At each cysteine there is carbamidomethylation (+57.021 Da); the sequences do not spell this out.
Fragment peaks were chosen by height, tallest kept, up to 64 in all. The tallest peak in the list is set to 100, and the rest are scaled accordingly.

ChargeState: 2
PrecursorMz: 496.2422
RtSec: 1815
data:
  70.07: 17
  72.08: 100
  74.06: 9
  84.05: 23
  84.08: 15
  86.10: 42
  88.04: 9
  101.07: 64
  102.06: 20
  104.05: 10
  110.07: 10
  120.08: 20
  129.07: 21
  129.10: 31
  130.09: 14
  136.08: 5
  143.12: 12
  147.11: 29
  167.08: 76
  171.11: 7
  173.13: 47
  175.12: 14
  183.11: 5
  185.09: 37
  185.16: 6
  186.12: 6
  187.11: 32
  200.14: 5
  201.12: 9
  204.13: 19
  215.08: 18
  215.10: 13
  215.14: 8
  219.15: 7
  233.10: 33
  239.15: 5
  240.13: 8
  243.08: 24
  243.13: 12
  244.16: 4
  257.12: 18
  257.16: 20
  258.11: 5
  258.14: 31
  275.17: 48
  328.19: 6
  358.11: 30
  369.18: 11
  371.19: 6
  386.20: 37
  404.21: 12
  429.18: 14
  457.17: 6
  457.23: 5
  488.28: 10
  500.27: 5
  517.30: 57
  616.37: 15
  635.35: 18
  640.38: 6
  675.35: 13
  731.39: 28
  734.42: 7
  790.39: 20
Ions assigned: 72.08 is V immonium, 101.07 is Q immonium, 517.30 is y4, 275.17 is y2, 86.10 is L/I immonium, 386.20 is y3-H2O, 233.10 is a2, 187.11 is int DV-CO, 258.14 is y2-NH3, 129.10 is y1-H2O, 358.11 is b3-H2O, 147.11 is y1, 731.39 is y6, 243.08 is b2-H2O, 84.05 is E-H2O immonium, 102.06 is a1, 257.16 is y2-H2O, 84.08 is K-NH3 immonium, 616.37 is y5, 130.09 is y1-NH3, 215.10 is int DV, 243.13 is int LE, 404.21 is y3, 104.05 is M immonium, 88.04 is D immonium, 215.14 is int LE-CO, 457.17 is b4-H2O, 328.19 is int DVL, 371.19 is int LEQ, 258.11 is int EQ, 500.27 is y4-NH3, 457.23 is int DVLE
Interpretation: EMDVLEQK, high, 99%
Modified residues: none | Formula: C41H70N10O16S | Calculated monoisotopic mass: 990.4692 Da | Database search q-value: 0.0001 | Source protein: PilO (pilO, Q306N4) | Taxon: Myxococcus xanthus | Observed mass: 990.470 Da

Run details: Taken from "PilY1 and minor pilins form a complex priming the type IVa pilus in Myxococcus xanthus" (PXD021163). Source species: Myxococcus xanthus DK 1622. Experimental condition: strain: DK1622 derivative. Proteins were digested with trypsin. Analysis was carried out on Q Exactive.